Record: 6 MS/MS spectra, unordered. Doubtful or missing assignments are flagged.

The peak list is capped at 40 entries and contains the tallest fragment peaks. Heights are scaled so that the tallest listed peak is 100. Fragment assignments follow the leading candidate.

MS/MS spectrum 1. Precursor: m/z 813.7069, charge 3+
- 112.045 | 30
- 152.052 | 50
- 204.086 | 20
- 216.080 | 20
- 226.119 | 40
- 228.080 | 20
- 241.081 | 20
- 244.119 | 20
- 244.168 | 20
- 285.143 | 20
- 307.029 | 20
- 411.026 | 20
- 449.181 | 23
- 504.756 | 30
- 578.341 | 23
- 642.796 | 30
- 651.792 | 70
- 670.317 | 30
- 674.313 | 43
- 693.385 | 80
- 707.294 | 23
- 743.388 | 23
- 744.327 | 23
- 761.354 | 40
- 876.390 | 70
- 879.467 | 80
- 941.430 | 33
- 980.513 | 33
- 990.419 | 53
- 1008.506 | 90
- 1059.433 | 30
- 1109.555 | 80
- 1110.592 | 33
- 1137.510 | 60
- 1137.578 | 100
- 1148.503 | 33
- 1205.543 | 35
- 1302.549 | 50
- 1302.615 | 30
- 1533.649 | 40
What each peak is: [(244.168, "y_2"), (674.313, "y_7"), (761.354, "y_8"), (876.390, "y_9"), (990.419, "y_10"), (1148.503, "y_12"), (1302.549, "y_14"), (651.792, "y_14²⁺"), (693.385, "b_7"), (879.467, "b_8"), (1008.506, "b_9"), (504.756, "b_9²⁺"), (744.327, "y_8-NH3"), (1059.433, "y_11-H2O"), (642.796, "y_14-H2O²⁺"), (707.294, "y_15-H2O²⁺"), (226.119, "b_4-NH3²⁺"), (980.513, "a_9")]
Sequence: DVRPPAGWEEPGASNN[Deamidated]SGDNGSPK
Assignment confidence: fair
Close rivals: DVRPPAGWEEPGASN[Deamidated]NSGDNGSPK [speculative]
Localization is not certain.

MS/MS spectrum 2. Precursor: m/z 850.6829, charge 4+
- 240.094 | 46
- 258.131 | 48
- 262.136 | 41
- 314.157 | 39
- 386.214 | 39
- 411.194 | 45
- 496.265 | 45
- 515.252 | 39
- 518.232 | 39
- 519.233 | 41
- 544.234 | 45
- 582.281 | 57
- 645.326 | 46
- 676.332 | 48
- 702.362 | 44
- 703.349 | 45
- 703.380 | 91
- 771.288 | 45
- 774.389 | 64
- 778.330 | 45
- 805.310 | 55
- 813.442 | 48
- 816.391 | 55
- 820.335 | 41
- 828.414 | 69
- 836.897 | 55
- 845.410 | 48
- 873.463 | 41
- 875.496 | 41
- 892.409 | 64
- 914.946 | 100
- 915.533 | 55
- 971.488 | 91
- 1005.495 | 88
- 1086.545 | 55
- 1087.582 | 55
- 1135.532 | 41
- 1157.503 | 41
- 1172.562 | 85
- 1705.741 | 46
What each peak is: [(1086.545, "y_11"), (836.897, "y_16²⁺"), (914.946, "y_18²⁺"), (971.488, "y_19²⁺"), (703.380, "b_6"), (915.533, "b_8"), (1087.582, "b_10")]
Sequence: IAQVQYLVDGLEEIGVVC[Carbamidomethyl]QQAGGH[Carbamidomethyl]AAFVDAGK
Assignment confidence: speculative
Close rivals: IAQVQYLVDGLEEIGVVC[Carbamidomethyl]QQAGGHAAFVD[Carbamidomethyl]AGK [speculative]
Localization is not certain.

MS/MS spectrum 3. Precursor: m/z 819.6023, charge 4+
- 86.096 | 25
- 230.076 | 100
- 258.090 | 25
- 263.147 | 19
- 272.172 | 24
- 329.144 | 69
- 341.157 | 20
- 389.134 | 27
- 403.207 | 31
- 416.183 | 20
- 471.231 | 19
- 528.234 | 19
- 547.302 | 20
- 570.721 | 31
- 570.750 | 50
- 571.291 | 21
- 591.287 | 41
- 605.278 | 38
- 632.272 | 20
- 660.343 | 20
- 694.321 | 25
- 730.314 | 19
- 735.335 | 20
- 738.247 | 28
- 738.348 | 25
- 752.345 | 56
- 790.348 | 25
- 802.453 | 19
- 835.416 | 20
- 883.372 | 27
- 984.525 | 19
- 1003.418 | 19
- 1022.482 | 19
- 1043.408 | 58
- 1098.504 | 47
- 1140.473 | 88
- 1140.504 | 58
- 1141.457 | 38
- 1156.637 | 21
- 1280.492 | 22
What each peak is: [(272.172, "y_2"), (403.207, "y_3"), (605.278, "y_5"), (752.345, "y_6"), (883.372, "y_7"), (1043.408, "y_8"), (1140.473, "y_9"), (230.076, "b_2"), (329.144, "b_3"), (591.287, "b_5"), (738.348, "b_6"), (790.348, "y_14-H2O²⁺"), (258.090, "PC[Carbamidomethyl] internal"), (389.134, "PC[Carbamidomethyl]M internal")]
Sequence: DNVVYFPNTAS[Phospho]C[Carbamidomethyl]GTATAVSVPC[Carbamidomethyl]MFSDMPR selected as M+1
Assignment confidence: speculative
Close rivals: DNVVYFPNTASC[Carbamidomethyl]GTATAVS[Phospho]VPC[Carbamidomethyl]MFSDMPR selected as M+1 [speculative]; DNVVYFPNT[Phospho]ASC[Carbamidomethyl]GTATAVSVPC[Carbamidomethyl]MFSDMPR selected as M+1 [speculative]; DNVVYFPNTASC[Carbamidomethyl]GT[Phospho]ATAVSVPC[Carbamidomethyl]MFSDMPR selected as M+1 [speculative]
Localization is not certain.

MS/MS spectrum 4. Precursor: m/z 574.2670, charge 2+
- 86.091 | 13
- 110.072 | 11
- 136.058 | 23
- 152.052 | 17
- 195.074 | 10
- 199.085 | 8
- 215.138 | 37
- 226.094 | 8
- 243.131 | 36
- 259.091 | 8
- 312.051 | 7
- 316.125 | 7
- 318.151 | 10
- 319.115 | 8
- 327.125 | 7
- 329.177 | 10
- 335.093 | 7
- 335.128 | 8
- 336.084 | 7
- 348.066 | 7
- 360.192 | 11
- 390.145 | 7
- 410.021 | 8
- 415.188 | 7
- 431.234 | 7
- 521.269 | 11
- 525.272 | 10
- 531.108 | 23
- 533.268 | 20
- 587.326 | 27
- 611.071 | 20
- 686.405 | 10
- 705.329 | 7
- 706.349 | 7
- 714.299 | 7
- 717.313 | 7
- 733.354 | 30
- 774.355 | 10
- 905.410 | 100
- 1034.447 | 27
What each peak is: [(533.268, "y_4"), (733.354, "y_6"), (905.410, "y_8"), (1034.447, "y_9"), (243.131, "b_2"), (415.188, "b_4"), (329.177, "y_3-H2O"), (215.138, "a_2")]
Sequence: LEGDAEWEAK
Assignment confidence: tentative
Close rivals: n/a

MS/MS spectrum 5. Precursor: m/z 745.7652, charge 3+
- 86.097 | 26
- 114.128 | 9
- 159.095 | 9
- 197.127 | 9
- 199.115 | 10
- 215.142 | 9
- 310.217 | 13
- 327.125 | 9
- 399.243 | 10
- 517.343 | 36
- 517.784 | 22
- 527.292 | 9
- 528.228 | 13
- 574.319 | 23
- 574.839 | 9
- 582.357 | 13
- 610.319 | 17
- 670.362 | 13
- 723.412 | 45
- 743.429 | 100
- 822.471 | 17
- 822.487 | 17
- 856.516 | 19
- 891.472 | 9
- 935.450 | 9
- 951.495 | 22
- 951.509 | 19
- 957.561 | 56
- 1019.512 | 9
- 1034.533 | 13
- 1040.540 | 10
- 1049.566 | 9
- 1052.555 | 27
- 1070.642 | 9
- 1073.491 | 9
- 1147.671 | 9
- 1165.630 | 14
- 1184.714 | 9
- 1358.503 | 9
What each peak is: [(517.343, "y_4"), (743.429, "y_6"), (856.516, "y_7"), (957.561, "y_8"), (1070.642, "y_9"), (610.319, "b_5"), (723.412, "b_6"), (822.471, "b_7"), (951.509, "b_8"), (1052.555, "b_9"), (1165.630, "b_10"), (1034.533, "b_9-H2O"), (114.128, "a_1"), (86.097, "imm. L/I")]
Sequence: [Dimethyl]-LQQPDIVETLITLPETQLK[Dimethyl]
Assignment confidence: good
Close rivals: n/a
Formula: C102H175N23O32

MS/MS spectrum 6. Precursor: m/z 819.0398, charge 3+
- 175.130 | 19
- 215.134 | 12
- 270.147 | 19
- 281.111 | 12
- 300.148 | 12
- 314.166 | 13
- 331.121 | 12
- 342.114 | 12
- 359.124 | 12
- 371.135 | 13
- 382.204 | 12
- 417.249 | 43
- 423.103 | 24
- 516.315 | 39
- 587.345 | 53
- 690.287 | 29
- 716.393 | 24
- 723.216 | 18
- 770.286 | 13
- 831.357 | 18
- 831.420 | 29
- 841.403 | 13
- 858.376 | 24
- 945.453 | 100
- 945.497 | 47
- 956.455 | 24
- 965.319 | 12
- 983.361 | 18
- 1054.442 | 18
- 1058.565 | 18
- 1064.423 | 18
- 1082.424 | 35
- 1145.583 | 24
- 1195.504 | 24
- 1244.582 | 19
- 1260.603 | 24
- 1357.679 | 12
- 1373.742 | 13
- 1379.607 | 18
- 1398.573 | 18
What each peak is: [(417.249, "y_3"), (516.315, "y_4"), (587.345, "y_5"), (716.393, "y_6"), (831.420, "y_7"), (945.453, "y_8"), (1058.565, "y_9"), (1145.583, "y_10"), (1260.603, "y_11"), (314.166, "b_3"), (983.361, "b_8"), (1082.424, "b_9"), (1195.504, "b_10"), (690.287, "b_6-H2O"), (1064.423, "b_9-H2O"), (423.103, "M[Oxidation]C[Carbamidomethyl]D internal")]
Sequence: ELAGW[Trp->Kynurenin]M[Oxidation]C[Carbamidomethyl]DVLDSINDEAVIER
Assignment confidence: fair
Close rivals: n/a

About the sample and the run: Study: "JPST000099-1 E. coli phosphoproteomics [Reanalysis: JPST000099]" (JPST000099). Taxonomy: Escherichia coli. Digestion enzyme: trypsin. Instrument used: TripleTOF 5600.